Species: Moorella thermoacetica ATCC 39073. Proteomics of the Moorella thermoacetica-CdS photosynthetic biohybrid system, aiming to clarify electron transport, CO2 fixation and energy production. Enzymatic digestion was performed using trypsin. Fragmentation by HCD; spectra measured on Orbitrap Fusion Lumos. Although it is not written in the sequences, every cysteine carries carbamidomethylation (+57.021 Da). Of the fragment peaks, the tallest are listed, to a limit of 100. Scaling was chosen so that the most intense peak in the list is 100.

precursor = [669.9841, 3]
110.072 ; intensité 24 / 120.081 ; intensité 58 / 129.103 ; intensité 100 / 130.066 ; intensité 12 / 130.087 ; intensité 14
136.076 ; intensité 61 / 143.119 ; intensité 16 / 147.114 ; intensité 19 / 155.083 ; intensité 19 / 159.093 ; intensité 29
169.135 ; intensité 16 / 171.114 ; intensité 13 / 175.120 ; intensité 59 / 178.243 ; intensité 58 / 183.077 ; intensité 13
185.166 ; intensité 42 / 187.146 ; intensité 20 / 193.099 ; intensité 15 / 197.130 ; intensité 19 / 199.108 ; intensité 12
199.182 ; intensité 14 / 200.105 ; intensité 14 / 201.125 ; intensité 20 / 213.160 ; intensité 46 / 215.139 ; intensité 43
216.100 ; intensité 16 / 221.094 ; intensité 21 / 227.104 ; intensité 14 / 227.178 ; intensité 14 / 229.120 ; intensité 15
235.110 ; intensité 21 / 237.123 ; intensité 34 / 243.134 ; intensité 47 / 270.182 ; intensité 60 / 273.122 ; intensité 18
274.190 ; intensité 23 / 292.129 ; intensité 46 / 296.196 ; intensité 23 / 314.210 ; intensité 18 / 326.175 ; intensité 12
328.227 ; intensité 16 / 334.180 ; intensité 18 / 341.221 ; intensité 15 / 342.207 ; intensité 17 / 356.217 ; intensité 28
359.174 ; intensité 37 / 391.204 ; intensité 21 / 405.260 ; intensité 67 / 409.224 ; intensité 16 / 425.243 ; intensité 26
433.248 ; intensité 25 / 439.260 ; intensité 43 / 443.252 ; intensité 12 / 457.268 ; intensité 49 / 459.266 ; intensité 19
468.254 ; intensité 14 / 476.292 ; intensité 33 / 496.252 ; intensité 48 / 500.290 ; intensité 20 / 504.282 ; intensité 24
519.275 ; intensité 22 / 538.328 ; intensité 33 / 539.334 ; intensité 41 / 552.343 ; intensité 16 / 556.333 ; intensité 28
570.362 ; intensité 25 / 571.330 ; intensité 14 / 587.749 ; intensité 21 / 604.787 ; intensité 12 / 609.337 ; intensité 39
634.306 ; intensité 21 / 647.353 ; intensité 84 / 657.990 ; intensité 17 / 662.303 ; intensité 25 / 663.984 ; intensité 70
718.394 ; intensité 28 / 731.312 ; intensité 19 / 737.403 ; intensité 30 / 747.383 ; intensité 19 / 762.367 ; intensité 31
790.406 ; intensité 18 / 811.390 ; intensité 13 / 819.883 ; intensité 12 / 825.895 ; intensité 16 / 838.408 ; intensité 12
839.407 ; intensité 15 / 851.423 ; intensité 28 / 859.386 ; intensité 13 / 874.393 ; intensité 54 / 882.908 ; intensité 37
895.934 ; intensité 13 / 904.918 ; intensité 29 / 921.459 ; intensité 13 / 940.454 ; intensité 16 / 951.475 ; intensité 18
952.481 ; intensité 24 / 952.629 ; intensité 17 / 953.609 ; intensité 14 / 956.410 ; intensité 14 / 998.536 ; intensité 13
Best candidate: QAGLDSLPGGGAEVFAPEVR with a calcium ion in place of two protons (+37.947 Da); the site is not settled, probability 60%
Precursor neutral mass: 2006.930 Da
Interpreted peaks:
663.984  p-H2O+++
175.120  y1
120.081  immonium F
762.367  y15++
718.394  y6
662.303  y13++
274.190  y2
500.290  y4
940.454  y19++
200.105  b2
571.330  y5
895.934  y18-H2O++
183.077  b2-NH3
819.883  y16++
604.787  y12-H2O++